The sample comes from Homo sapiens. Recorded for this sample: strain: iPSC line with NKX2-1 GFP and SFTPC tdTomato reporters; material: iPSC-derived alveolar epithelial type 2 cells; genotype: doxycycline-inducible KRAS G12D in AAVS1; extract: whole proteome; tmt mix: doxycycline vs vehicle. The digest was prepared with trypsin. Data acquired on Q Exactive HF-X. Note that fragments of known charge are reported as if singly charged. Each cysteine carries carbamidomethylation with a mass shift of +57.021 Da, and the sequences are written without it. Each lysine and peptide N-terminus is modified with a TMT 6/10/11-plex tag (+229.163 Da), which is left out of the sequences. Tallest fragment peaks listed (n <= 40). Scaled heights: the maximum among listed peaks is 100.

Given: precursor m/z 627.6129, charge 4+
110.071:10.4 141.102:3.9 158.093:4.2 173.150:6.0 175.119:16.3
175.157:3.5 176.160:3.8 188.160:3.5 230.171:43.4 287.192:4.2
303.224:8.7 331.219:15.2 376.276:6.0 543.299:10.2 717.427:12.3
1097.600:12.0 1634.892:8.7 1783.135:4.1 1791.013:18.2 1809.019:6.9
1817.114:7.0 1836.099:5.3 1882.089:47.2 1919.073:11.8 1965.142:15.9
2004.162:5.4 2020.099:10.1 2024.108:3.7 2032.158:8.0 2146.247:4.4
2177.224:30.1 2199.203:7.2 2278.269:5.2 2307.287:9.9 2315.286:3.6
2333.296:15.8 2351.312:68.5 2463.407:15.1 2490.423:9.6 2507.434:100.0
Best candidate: TPDESTKTKDQILTSR, 0.90
Calculated mass: 2506.4211 Da | Explained intensity: 52% | Cleavages seen: 7 of 15 | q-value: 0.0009 | Organism: Homo sapiens | Neutral mass: 2506.422 Da | Stretches of unproven order: P2-D3, S5-D10, L13-S15
Marked peaks:
y1 175.119
y6 717.427
y12 1836.099
y13 1965.142
y15 2177.224
b1 331.219
b3 543.299
b10 1791.013
b11 1919.073
b12 2032.158
y1-NH3 158.093
a1 303.224
a12 2004.162
parent 2507.434
intact tag 230.171